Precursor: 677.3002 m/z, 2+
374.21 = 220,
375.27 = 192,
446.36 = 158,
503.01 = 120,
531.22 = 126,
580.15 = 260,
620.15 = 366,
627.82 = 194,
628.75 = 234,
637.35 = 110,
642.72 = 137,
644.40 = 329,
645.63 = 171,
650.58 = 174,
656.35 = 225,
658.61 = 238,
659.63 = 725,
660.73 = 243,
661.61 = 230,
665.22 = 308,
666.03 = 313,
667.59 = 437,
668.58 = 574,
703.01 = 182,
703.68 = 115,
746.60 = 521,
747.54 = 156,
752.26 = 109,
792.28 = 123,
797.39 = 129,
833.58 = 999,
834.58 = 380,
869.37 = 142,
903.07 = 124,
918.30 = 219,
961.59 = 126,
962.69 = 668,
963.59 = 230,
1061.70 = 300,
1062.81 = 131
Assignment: EYVESGDQAEAR
Reliability: very high, 99%
Modified residues: none
Backbone bonds with an ion: 6 of 11
Precursor neutral mass: 1352.586 Da
Order taken from the database: E1-Y2, D7-Q8, A9-R12
Assignments: 833.58 [y8+], 962.69 [y9+], 668.58 [p-H2O++], 746.60 [y7+], 834.58 [y8+ isotope], 665.22 [b6+], 1061.70 [y10+], 963.59 [y9+ isotope], 446.36 [y4+], 747.54 [y7+ isotope], 1062.81 [y10+ isotope], 961.59 [b9-H2O+]

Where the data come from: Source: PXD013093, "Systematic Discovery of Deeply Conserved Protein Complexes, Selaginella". Taxonomy: Selaginella moellendorffii. Sample details: run type: fraction series; material: green tissue; extract: native protein extract, size exclusion chromatography; fraction: SEC fraction 06. The protein sample was treated with trypsin for digestion. The instrument was Orbitrap Fusion Lumos. Expect fragment mass errors of up to 0.5 m/z.